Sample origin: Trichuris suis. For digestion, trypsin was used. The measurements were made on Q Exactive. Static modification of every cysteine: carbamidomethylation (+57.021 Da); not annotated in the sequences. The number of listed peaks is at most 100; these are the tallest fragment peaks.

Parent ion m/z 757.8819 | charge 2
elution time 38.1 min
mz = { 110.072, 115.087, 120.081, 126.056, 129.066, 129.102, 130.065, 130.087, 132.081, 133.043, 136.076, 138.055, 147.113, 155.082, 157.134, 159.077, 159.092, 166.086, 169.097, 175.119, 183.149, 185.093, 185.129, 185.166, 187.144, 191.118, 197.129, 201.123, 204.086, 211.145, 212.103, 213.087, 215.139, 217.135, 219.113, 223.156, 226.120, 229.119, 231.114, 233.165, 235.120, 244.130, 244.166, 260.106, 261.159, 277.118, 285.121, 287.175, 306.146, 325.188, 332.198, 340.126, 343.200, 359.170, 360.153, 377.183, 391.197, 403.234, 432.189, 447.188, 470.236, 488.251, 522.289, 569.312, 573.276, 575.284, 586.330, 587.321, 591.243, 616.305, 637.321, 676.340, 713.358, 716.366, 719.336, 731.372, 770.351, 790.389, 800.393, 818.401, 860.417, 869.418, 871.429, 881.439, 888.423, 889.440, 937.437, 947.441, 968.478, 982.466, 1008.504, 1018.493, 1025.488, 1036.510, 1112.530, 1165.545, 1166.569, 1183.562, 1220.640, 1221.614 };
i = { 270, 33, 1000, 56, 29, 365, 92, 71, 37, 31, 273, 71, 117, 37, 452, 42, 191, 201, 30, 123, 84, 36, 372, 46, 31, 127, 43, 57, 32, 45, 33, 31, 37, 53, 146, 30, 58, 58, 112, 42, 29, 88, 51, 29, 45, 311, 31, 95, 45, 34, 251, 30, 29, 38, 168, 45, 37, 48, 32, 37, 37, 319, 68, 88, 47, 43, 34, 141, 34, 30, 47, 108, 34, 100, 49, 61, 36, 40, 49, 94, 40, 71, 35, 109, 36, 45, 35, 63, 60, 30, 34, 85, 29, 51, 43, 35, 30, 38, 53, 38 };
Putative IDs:
1) AIFASGSPFDKVEF | 99%
Modifications: none
Error: +2.6 ppm
Bonds covered: 11 of 13
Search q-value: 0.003
Stretches of unproven order: A1-I2, K11-V12
Peak assignments: 166.086 -> y1 +F | 522.289 -> y4 +KVE | 637.321 -> y5 +D | 881.439 -> y7 +PF | 968.478 -> y8 +S | 1025.488 -> y9 +G | 1112.530 -> y10 +S | 1183.562 -> y11 +A | 185.129 -> b2 +AI | 332.198 -> b3 +F | 403.234 -> b4 +A | 731.372 -> b8 | 1220.640 -> b12 | 277.118 -> y2-H2O | 1165.545 -> y11-H2O | 616.305 -> b7-H2O | 713.358 -> b8-H2O | 157.134 -> a2 | 306.146 -> int(FAS) | 343.200 -> int(DKV) | 360.153 -> int(PFD) | 391.197 -> int(FDK) | 447.188 -> int(SPFD) | 488.251 -> int(PFDK) | 587.321 -> int(PFDKV) | 716.366 -> int(PFDKVE) | 120.081 -> imm F